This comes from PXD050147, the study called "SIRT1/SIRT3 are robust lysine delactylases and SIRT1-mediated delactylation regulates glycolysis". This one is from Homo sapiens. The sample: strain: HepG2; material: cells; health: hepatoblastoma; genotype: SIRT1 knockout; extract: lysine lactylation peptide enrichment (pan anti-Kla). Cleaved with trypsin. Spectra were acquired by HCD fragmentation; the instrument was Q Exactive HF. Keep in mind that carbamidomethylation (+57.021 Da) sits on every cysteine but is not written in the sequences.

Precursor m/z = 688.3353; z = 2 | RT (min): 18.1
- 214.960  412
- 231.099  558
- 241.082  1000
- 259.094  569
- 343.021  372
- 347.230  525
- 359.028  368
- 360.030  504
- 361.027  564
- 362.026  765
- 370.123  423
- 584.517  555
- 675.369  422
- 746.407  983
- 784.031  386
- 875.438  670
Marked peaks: y5+ 675.369 | y6+ 746.407 | y7+ 875.438 | b2+ 259.094 | b2-H2O+ 241.082 | b3-H2O+ 370.123 | a2+ 231.099
Proposed peptide: EEEIEAQEK(lac)AK
Conf.: 0.30
Could also be: EEEIEAQEKAK(lac) [0.10]; something unlisted [0.60]
Positional isomers that this scan does not fully resolve.
Neutral mass: 1374.656 Da